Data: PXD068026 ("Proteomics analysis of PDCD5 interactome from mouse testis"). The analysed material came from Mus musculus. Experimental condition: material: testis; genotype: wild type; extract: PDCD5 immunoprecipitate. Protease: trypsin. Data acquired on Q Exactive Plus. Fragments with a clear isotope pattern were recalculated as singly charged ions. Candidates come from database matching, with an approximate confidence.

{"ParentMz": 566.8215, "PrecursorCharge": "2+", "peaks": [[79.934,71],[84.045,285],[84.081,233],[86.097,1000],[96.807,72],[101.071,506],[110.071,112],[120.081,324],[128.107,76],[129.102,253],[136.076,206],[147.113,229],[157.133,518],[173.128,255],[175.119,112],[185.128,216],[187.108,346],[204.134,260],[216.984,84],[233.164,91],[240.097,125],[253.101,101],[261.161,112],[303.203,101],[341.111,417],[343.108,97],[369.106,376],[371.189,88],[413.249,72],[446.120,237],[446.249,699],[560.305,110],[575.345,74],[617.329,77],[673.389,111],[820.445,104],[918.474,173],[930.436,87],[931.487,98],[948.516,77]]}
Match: ALQFLEQVK[+57.0215]
Chance of being right: 55%
Runners-up: ALQFLE[+57.0215]QVK 5%
Too few site-determining ions to place the modification firmly.
Measured neutral mass: 1131.628 Da
Explained peaks, assuming the first: 204.134 = y1, 303.203 = y2, 560.305 = y4, 673.389 = y5, 948.516 = y7, 185.128 = b2, 187.108 = y1-NH3, 413.249 = y3-H2O, 931.487 = y7-NH3, 157.133 = a2, 84.045 = imm E-H2O, 86.097 = imm L/I, 101.071 = imm Q, 120.081 = imm F